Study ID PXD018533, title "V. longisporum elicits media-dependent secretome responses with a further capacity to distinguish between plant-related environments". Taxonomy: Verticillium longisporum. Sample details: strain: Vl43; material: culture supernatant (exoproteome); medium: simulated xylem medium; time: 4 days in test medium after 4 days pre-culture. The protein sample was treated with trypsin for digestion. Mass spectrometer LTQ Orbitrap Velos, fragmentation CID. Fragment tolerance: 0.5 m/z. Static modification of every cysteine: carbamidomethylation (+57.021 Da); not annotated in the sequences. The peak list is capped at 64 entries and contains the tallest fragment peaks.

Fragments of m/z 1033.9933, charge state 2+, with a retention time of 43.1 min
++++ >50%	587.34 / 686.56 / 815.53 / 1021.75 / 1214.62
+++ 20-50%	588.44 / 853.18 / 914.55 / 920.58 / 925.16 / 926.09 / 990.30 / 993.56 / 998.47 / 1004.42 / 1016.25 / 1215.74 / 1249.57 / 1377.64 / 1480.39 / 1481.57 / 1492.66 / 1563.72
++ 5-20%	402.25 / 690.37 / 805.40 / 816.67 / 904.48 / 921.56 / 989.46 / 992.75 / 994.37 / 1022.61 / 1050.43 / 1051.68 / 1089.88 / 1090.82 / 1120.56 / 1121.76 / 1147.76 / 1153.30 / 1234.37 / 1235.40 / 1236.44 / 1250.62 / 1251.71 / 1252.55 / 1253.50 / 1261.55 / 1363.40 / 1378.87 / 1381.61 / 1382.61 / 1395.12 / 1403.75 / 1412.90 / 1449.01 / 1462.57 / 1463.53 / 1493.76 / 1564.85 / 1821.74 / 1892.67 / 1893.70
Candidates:
#1 LFDGAADYGNEVEVGQGVAR, 99%
Elemental formula: C89H135N25O32 | Calculated mass: 2065.9705 Da | Matched intensity: 44% | Backbone bonds with an ion: 10 of 19 | Observed mass: 2065.972 Da
Fragment assignments: {"y6": 587.34, "y12": 1214.62, "y7": 686.56, "y8": 815.53, "y9": 914.55, "y13": 1377.64, "y14": 1492.66, "y15": 1563.72, "y12 isotope": 1215.74, "y6 isotope": 588.44, "b13": 1381.61, "b7": 690.37, "b12": 1252.55, "y15 isotope": 1564.85, "y8 isotope": 816.67, "b13 isotope": 1382.61, "y14 isotope": 1493.76, "b12 isotope": 1253.50, "b14-H2O": 1462.57, "y4": 402.25, "b18": 1821.74}